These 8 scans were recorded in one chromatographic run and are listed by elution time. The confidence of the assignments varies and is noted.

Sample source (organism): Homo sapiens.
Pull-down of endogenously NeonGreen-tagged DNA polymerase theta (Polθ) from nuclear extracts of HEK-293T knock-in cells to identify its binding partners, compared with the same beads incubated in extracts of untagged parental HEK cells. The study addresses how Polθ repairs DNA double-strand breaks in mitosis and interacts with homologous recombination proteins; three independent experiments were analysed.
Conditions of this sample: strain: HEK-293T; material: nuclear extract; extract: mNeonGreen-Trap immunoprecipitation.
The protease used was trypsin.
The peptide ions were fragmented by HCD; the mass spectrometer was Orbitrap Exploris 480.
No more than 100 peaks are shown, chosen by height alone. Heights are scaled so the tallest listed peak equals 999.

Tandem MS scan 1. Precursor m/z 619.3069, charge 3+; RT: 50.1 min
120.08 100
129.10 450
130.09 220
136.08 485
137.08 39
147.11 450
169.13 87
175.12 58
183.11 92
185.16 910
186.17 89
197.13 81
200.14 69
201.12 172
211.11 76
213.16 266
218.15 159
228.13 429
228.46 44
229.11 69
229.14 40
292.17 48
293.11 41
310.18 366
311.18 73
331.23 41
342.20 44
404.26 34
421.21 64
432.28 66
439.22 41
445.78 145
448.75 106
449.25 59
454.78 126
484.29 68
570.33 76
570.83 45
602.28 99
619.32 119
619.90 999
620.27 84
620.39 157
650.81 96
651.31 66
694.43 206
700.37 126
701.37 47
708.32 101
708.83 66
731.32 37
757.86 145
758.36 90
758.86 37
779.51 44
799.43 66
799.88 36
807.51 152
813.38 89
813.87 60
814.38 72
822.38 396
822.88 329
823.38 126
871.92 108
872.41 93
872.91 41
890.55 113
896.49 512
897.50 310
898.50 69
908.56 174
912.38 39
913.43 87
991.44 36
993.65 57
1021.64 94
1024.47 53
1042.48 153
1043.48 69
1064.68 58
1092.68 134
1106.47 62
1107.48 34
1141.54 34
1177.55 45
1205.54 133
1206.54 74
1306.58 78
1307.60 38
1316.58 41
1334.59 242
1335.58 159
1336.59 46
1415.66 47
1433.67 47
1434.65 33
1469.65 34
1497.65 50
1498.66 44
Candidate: LVEVDS[Formyl]GRQIEYEYK
Certainty: probable
Also possible: nothing close
Assigned peaks: 129.10 [y1-H2O]; 130.09 [y1-NH3]; 136.08 [imm(Y)]; 137.08 [imm(Y) isotope]; 147.11 [y1]; 185.16 [a2]; 186.17 [a2 isotope]; 211.11 [y3-H2O++]; 213.16 [b2]; 292.17 [y2-H2O]; 310.18 [y2]; 311.18 [y2 isotope]; 342.20 [b3]; 421.21 [y3-H2O]; 439.22 [y3]; 602.28 [y4]; 650.81 [y10++]; 651.31 [y10++ isotope]; 708.32 [y11++]; 708.83 [y11++ isotope]; 731.32 [y5]; 757.86 [y12++]; 758.36 [y12++ isotope]; 758.86 [y12++ 2nd isotope]; 813.38 [y13-H2O++]; 822.38 [y13++]; 822.88 [y13++ isotope]; 823.38 [y13++ 2nd isotope]; 871.92 [y14++]; 872.41 [y14++ isotope]; 872.91 [y14++ 2nd isotope]; 1415.66 [y11]

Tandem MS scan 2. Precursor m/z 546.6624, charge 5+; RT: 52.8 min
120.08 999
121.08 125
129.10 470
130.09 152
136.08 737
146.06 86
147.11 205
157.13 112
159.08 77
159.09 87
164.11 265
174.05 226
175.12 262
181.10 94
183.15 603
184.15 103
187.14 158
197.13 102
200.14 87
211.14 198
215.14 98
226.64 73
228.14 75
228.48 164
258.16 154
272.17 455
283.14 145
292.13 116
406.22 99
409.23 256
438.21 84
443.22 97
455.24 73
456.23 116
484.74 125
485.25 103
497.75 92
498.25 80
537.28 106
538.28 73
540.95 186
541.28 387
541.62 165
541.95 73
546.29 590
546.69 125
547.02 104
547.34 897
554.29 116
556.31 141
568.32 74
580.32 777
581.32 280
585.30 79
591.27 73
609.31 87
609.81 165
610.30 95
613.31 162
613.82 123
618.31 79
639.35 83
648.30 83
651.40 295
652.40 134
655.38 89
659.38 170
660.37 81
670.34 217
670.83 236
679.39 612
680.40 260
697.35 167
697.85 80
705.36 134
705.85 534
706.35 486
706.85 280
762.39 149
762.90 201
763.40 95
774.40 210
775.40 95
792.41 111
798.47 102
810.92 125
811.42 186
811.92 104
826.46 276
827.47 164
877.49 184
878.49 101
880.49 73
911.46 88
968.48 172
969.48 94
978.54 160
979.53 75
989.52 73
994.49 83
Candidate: KENALVQMADGNQAQLAMSHLNGHK with an aluminium ion in place of three protons (+23.958 Da); the site is not settled
Certainty: probable
Also possible: nothing close
Assigned peaks: 129.10 [y1-H2O]; 130.09 [y1-NH3]; 147.11 [y1]; 438.21 [y4-NH3]; 443.22 [b4]; 455.24 [y4]; 484.74 [b9-NH3++]; 497.75 [y9++]; 498.25 [y9++ isotope]; 554.29 [y10++]; 556.31 [b5]; 568.32 [y5]; 591.27 [b11++]; 609.31 [y11-H2O++]; 609.81 [y11-NH3++]; 618.31 [y11++]; 648.30 [b12++]; 655.38 [b6]; 774.40 [y7-H2O]; 775.40 [y7-H2O isotope]; 792.41 [y7]; 968.48 [b9-NH3]; 969.48 [b9-NH3 isotope]; 994.49 [y9]

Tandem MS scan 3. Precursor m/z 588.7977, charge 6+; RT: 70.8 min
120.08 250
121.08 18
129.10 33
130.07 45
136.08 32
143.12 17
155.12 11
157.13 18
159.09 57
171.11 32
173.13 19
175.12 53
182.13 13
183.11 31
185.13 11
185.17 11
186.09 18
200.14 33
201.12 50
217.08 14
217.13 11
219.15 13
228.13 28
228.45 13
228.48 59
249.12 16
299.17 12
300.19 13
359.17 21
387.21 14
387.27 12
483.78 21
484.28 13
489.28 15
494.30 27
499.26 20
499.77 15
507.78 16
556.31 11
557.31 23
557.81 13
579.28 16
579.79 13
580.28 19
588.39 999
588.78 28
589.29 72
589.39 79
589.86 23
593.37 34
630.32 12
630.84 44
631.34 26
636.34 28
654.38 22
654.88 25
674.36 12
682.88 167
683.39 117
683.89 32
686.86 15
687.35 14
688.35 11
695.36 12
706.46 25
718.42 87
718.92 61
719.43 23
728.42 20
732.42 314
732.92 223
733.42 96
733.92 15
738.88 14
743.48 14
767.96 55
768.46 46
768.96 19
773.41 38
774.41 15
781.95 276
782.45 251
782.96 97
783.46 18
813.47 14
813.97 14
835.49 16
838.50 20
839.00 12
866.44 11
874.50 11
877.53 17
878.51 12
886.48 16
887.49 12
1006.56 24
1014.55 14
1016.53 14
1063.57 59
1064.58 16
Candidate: QVFGQTTIHQHIPFNWDSEFVQLHFGKER with an M+2 precursor
Certainty: probable
Also possible: nothing close
Assigned peaks: 120.08 [imm(F)]; 121.08 [imm(F) isotope]; 159.09 [imm(W)]; 175.12 [y1]; 200.14 [a2]; 228.13 [b2]; 359.17 [internal-PFN]; 387.21 [y6++]; 489.28 [y4]; 499.26 [y8-NH3++]; 499.77 [y8-NH3++ isotope]; 507.78 [y8++]; 557.31 [y9++]; 557.81 [y9++ isotope]; 630.32 [b11-H2O++]; 630.84 [y10++]; 636.34 [y5]; 686.86 [b12-H2O++]; 687.35 [b12-NH3++]; 695.36 [y11++]; 738.88 [y12++]; 773.41 [y6]; 774.41 [y6 isotope]; 866.44 [b15-NH3++]; 886.48 [y7]; 887.49 [y7 isotope]; 1014.55 [y8]

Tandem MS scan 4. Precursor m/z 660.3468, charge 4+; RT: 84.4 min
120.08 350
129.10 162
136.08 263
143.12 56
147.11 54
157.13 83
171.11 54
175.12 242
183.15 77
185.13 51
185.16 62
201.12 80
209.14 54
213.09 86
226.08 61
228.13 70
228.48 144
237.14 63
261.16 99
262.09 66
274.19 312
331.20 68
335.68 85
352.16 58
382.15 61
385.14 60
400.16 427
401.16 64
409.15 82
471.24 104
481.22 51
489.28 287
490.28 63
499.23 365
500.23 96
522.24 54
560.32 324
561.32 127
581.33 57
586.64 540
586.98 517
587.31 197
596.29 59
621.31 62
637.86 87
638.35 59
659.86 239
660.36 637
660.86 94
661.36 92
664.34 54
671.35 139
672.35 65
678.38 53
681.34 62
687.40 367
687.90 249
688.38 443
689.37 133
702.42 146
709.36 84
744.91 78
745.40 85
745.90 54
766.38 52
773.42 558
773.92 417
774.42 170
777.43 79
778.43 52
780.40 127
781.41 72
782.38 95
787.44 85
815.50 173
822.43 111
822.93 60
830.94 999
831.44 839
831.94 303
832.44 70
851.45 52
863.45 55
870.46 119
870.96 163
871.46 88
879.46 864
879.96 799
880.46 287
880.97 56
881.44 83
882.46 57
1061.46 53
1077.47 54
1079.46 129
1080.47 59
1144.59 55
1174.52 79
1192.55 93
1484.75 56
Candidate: FDHVPLATPN[Deamidated]GDVLIRDLNFEVR
Certainty: probable
Also possible: nothing close
Assigned peaks: 120.08 [imm(F)]; 157.13 [internal-LA-CO]; 175.12 [y1]; 185.13 [internal-LA]; 209.14 [internal-HV-CO]; 213.09 [internal-PN[Deamidated]]; 228.13 [internal-LN]; 237.14 [internal-HV]; 274.19 [y2]; 352.16 [internal-DHV]; 382.15 [b3-H2O]; 385.14 [internal-PN[Deamidated]GD]; 400.16 [b3]; 401.16 [b3 isotope]; 471.24 [a4]; 481.22 [b4-H2O]; 499.23 [b4]; 500.23 [b4 isotope]; 581.33 [y9++]; 586.64 [y15+++]; 586.98 [y15+++ isotope]; 587.31 [y15+++ 2nd isotope]; 596.29 [b5]; 637.86 [y10++]; 664.34 [y5]; 678.38 [y11-H2O++]; 687.40 [y11++]; 687.90 [y11++ isotope]; 709.36 [b6]; 744.91 [y12++]; 773.42 [y13++]; 773.92 [y13++ isotope]; 774.42 [y13++ 2nd isotope]; 777.43 [y6]; 780.40 [b7]; 822.43 [y14-NH3++]; 822.93 [y14-NH3++ isotope]; 830.94 [y14++]; 831.44 [y14++ isotope]; 831.94 [y14++ 2nd isotope]; 832.44 [y14++ 3rd isotope]; 863.45 [b8-H2O]; 870.46 [y15-H2O++]; 870.96 [y15-NH3++]; 871.46 [y15-NH3++ isotope]; 879.46 [y15++]; 879.96 [y15++ isotope]; 880.46 [y15++ 2nd isotope]; 880.97 [y15++ 3rd isotope]; 881.44 [b8]; 1144.59 [y9-NH3]

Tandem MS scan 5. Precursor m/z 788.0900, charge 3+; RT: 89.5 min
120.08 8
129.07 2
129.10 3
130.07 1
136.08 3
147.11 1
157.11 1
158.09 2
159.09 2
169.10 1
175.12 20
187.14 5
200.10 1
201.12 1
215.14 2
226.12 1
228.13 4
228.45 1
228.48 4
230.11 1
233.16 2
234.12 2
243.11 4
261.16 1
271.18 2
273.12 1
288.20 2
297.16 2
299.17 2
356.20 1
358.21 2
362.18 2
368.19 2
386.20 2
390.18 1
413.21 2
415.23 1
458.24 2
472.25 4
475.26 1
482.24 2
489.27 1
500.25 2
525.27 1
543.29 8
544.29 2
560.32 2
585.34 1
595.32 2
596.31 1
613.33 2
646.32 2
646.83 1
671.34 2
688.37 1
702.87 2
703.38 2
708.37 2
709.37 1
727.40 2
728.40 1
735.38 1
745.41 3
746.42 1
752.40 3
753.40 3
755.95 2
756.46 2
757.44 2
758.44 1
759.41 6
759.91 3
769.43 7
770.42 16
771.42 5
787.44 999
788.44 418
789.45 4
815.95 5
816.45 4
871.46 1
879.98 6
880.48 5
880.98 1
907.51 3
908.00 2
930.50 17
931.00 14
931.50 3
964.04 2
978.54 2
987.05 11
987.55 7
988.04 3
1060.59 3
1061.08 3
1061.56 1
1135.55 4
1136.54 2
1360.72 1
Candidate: GANFLTQILLRPGASDLTGS[Formyl]FR
Certainty: uncertain
Also possible: GANFLTQILLRPGASDLT[Formyl]GSFR (outside chance)
Positional isomers that this scan does not fully resolve.
Assigned peaks, assuming the first: 120.08 [imm(F)]; 129.07 [b2]; 157.11 [y1-H2O]; 158.09 [y1-NH3]; 175.12 [y1]; 226.12 [internal-PGA]; 243.11 [b3]; 362.18 [a4]; 390.18 [b4]; 482.24 [y9-H2O++]; 646.32 [y12++]; 702.87 [y13++]; 708.37 [y6]; 709.37 [y6 isotope]; 759.41 [y14++]; 759.91 [y14++ isotope]; 815.95 [y15++]; 816.45 [y15++ isotope]; 871.46 [y16-NH3++]; 879.98 [y16++]; 880.48 [y16++ isotope]; 880.98 [y16++ 2nd isotope]; 930.50 [y17++]; 931.00 [y17++ isotope]; 931.50 [y17++ 2nd isotope]; 978.54 [y18-NH3++]; 987.05 [y18++]; 987.55 [y18++ isotope]; 988.04 [y18++ 2nd isotope]; 1060.59 [y19++]; 1135.55 [y11]

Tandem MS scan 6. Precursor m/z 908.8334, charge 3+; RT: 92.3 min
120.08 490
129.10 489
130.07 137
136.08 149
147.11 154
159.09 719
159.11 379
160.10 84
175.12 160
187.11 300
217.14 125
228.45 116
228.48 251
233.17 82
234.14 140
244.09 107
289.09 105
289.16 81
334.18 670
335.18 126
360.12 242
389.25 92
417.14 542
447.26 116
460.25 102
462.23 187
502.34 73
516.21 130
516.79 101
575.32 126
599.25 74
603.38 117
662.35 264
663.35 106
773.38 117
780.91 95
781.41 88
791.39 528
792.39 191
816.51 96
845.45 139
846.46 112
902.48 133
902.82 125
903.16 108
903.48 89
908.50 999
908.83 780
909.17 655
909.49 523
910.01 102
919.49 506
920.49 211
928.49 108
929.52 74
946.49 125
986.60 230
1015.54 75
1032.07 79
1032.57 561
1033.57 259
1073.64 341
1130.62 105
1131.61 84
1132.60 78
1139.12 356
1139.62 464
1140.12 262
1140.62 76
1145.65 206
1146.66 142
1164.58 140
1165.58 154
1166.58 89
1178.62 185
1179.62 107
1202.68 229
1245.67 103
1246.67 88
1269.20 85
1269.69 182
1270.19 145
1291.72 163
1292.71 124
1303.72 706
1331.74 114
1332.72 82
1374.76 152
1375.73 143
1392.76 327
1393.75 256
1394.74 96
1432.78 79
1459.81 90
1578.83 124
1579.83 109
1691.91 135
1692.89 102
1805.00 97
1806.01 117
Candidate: SVFIPYRESVLTWLLKESLGGNSK with an M+1 precursor
Certainty: secure
Also possible: nothing close
Assigned peaks: 120.08 [imm(F)]; 129.10 [y1-H2O]; 136.08 [imm(Y)]; 147.11 [y1]; 159.09 [imm(W)]; 159.11 [a2]; 160.10 [imm(W) isotope]; 187.11 [b2]; 234.14 [y2]; 334.18 [b3]; 335.18 [b3 isotope]; 447.26 [b4]; 460.25 [y9++]; 462.23 [y5]; 516.79 [y10++]; 575.32 [y6]; 662.35 [y7]; 663.35 [y7 isotope]; 773.38 [y8-H2O]; 780.91 [b13-H2O++]; 781.41 [b13-H2O++ isotope]; 791.39 [y8]; 792.39 [y8 isotope]; 846.46 [y22+++]; 908.50 [prec+++]; 908.83 [prec+++ isotope]; 909.17 [prec+++ 2nd isotope]; 919.49 [y9]; 920.49 [y9 isotope]; 1015.54 [y10-NH3]; 1032.57 [y10]; 1033.57 [y10 isotope]; 1139.12 [y20++]; 1139.62 [y20++ isotope]; 1140.12 [y20++ 2nd isotope]; 1140.62 [y20++ 3rd isotope]; 1145.65 [y11]; 1146.66 [y11 isotope]; 1178.62 [b10]; 1179.62 [b10 isotope]; 1245.67 [b22++]; 1269.20 [y22++]; 1269.69 [y22++ isotope]; 1270.19 [y22++ 2nd isotope]; 1291.72 [b11]; 1331.74 [y12]; 1374.76 [b12-H2O]; 1375.73 [b12-NH3]; 1392.76 [b12]; 1393.75 [b12 isotope]; 1432.78 [y13]; 1578.83 [b13]; 1579.83 [b13 isotope]; 1691.91 [b14]; 1805.00 [b15]; 1806.01 [b15 isotope]

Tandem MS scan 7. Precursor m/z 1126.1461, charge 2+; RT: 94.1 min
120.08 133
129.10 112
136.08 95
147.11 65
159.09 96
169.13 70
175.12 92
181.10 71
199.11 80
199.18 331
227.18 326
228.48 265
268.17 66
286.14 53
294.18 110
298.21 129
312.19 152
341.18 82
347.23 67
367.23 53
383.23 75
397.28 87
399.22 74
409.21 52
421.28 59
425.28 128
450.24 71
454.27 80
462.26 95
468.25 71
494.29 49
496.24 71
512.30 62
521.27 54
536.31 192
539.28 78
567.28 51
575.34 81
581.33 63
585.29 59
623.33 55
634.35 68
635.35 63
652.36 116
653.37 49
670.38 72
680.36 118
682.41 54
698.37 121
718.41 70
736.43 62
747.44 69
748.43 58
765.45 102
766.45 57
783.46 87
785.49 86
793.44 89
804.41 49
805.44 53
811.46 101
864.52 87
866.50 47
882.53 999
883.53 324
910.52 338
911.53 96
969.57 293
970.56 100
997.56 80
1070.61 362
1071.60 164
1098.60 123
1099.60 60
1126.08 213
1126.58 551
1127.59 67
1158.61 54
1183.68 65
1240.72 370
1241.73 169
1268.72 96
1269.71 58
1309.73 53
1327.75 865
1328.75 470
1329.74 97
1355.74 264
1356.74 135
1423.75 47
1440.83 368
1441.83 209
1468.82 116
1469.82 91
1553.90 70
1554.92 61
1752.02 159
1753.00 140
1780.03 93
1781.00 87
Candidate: LIASSPT[Formyl]LISGITSPPLLDSIK
Certainty: favoured
Also possible: LIASS[Formyl]PTLISGITSPPLLDSIK (outside chance)
Positional isomers that this scan does not fully resolve.
Assigned peaks, assuming the first: 129.10 [y1-H2O]; 147.11 [y1]; 199.18 [a2]; 227.18 [b2]; 286.14 [internal-TSP]; 298.21 [b3]; 347.23 [y3]; 367.23 [b4-H2O]; 399.22 [internal-ITSP]; 421.28 [internal-PPLL]; 454.27 [b5-H2O]; 462.26 [y4]; 536.31 [internal-PPLLD]; 575.34 [y5]; 670.38 [a7]; 680.36 [b7-H2O]; 698.37 [b7]; 783.46 [a8]; 785.49 [y7]; 793.44 [b8-H2O]; 811.46 [b8]; 864.52 [y8-H2O]; 882.53 [y8]; 883.53 [y8 isotope]; 969.57 [y9]; 970.56 [y9 isotope]; 1070.61 [y10]; 1071.60 [y10 isotope]; 1183.68 [y11]; 1240.72 [y12]; 1241.73 [y12 isotope]; 1309.73 [y13-H2O]; 1327.75 [y13]; 1328.75 [y13 isotope]; 1440.83 [y14]; 1441.83 [y14 isotope]; 1553.90 [y15]; 1780.03 [y17]

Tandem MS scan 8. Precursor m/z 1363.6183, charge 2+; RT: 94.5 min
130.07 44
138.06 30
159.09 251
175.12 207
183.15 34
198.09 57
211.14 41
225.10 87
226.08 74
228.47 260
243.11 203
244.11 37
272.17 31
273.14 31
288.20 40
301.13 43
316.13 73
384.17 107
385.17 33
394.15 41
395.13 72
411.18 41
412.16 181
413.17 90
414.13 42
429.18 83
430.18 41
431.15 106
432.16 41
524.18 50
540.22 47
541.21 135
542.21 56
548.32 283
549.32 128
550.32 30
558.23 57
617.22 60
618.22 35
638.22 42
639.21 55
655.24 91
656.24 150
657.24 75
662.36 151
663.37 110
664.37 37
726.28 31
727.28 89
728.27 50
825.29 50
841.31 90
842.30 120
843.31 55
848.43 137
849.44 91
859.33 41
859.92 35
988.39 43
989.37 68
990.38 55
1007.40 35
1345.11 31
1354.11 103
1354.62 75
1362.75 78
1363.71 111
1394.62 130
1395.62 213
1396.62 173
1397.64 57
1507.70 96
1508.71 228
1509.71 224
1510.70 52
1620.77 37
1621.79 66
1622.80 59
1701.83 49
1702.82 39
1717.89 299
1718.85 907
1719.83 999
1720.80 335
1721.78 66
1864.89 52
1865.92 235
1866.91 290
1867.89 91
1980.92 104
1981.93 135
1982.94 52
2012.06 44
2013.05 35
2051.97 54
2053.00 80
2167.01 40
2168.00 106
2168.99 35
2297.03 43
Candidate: QNWEDADFPILCQTCLGENPYIR with an M+1 precursor
Certainty: secure
Also possible: nothing close
Assigned peaks: 159.09 [imm(W)]; 175.12 [y1]; 183.15 [internal-PI-CO]; 211.14 [internal-PI]; 225.10 [b2-H2O]; 226.08 [b2-NH3]; 243.11 [b2]; 244.11 [b2 isotope]; 273.14 [internal-NW-CO]; 288.20 [y2]; 301.13 [internal-NW]; 316.13 [internal-WE]; 411.18 [b3-H2O]; 412.16 [b3-NH3]; 413.17 [b3-NH3 isotope]; 429.18 [b3]; 540.22 [b4-H2O]; 541.21 [b4-NH3]; 542.21 [b4-NH3 isotope]; 548.32 [y4]; 549.32 [y4 isotope]; 550.32 [y4 2nd isotope]; 558.23 [b4]; 655.24 [b5-H2O]; 656.24 [b5-NH3]; 657.24 [b5-NH3 isotope]; 662.36 [y5]; 663.37 [y5 isotope]; 726.28 [b6-H2O]; 727.28 [b6-NH3]; 728.27 [b6-NH3 isotope]; 841.31 [b7-H2O]; 842.30 [b7-NH3]; 843.31 [b7-NH3 isotope]; 848.43 [y7]; 849.44 [y7 isotope]; 859.33 [b7]; 988.39 [b8-H2O]; 989.37 [b8-NH3]; 990.38 [b8-NH3 isotope]; 1354.11 [prec-H2O++]; 1354.62 [prec-H2O++ isotope]; 1701.83 [y15-H2O]; 1702.82 [y15-H2O isotope]; 1719.83 [y15]; 2053.00 [y18]; 2168.00 [y19]; 2168.99 [y19 isotope]; 2297.03 [y20]